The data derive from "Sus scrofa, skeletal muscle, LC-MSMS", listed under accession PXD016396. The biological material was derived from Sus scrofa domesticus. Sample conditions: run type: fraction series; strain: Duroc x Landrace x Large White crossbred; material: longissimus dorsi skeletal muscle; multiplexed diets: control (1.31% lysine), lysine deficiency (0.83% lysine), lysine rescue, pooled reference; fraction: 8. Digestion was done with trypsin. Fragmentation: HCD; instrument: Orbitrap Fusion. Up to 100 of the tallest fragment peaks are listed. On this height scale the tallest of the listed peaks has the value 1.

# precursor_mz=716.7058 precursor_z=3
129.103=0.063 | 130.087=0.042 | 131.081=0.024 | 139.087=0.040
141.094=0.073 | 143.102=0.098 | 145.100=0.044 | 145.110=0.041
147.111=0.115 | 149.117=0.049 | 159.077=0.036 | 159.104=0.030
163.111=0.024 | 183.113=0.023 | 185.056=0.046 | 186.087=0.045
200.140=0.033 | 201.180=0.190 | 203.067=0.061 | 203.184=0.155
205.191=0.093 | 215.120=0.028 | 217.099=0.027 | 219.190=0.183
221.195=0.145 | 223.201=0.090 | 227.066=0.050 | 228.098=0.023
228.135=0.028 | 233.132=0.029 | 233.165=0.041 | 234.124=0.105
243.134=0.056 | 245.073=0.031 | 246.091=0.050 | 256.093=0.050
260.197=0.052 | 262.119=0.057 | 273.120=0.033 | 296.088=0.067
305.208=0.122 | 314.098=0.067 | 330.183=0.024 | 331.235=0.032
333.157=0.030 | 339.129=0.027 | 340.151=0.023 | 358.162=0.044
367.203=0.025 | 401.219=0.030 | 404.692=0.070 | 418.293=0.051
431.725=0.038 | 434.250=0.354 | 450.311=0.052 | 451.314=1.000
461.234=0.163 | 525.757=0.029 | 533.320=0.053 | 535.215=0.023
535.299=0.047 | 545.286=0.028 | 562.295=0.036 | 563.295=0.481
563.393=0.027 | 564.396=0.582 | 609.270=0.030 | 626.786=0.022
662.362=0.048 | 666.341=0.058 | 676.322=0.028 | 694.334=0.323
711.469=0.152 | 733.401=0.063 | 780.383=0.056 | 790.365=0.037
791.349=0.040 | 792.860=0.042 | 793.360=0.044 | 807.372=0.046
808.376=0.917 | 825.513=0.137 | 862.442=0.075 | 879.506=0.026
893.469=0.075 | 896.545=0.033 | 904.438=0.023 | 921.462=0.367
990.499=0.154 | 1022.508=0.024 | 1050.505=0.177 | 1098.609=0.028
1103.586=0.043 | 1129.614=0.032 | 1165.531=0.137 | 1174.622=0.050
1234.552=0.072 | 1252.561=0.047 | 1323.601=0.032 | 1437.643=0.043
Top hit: (itraq8)-EEMNLEDSANFIK(itraq8)
Confidence: 99%
Modified residues: an iTRAQ 8-plex tag on the N-terminus and an iTRAQ 8-plex tag on K13 | Molecular formula: C79[13C]14H150N22[15N]2O31S | Precursor mass error: -3.5 ppm | Bonds covered: 12 of 12 | Precursor neutral mass: 2147.096 Da | Residues whose order the peaks leave open: none
Peaks accounted for: 451.314 -> y1+, 564.396 -> y2+, 711.469 -> y3+, 825.513 -> y4+, 896.545 -> y5+, 1098.609 -> y7+, 434.250 -> b1+, 563.295 -> b2+, 694.334 -> b3+, 808.376 -> b4+, 921.462 -> b5+, 1050.505 -> b6+, 1165.531 -> b7+, 1252.561 -> b8+, 1323.601 -> b9+, 1437.643 -> b10+, 662.362 -> y9-NH3++, 545.286 -> b2-H2O+, 676.322 -> b3-H2O+, 790.365 -> b4-H2O+, 791.349 -> b4-NH3+, 904.438 -> b5-NH3+, 1234.552 -> b8-H2O+, 535.299 -> a2+, 666.341 -> a3+, 780.383 -> a4+, 893.469 -> a5+, 1022.508 -> a6+, 131.081 -> SA-CO internal, 159.077 -> SA internal, 185.056 -> DS-H2O internal, 186.087 -> AN internal, 200.140 -> NL-CO internal, 203.067 -> DS internal, 228.135 -> NL internal, 234.124 -> NF-CO internal, 243.134 -> LE internal, 246.091 -> MN internal, 262.119 -> NF internal, 273.120 -> SAN internal, 333.157 -> ANF internal, 340.151 -> LED-H2O internal, 358.162 -> LED internal